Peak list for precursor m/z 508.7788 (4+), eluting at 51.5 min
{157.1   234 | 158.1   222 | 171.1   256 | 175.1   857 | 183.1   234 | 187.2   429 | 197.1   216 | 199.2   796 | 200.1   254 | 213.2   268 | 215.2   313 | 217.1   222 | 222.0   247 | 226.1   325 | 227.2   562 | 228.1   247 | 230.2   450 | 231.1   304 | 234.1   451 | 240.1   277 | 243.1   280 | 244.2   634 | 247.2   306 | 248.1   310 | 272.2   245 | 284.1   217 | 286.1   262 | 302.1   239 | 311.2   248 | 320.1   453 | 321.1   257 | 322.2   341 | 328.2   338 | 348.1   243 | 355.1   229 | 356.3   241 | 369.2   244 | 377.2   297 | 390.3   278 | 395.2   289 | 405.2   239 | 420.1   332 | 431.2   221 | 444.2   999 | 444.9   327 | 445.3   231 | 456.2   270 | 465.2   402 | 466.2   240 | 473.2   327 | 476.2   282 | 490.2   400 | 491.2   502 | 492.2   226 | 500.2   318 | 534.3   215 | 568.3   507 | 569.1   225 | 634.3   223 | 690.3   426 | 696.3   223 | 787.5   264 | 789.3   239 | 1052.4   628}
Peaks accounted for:
  175.1 y1
  199.2 a2
  1052.4 y8
  227.2 b2
  568.3 y4
  491.2 b9 2+
  328.2 b3
  286.1 y2-NH3
  157.1 y1-H2O
  569.1 y4 M+1
  696.3 y5
  431.2 y3
Peptide: LLTPEQQAVLNEKHQQR 0.90
Theoretical neutral mass: 2031.0861 Da; Mass error: -0.0 ppm; Matched intensity: 25%; Backbone bonds with an ion: 7 of 16; Protein: Periplasmic protein CpxP (cpxP, P0AE85)

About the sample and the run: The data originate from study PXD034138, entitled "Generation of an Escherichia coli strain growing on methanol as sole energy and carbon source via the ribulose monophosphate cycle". Taxon: Escherichia coli. Sample details: material: cells. Peptides were generated by digestion with trypsin. MS used: Orbitrap Fusion Lumos. The fragment scans are low resolution (about ±0.5 m/z).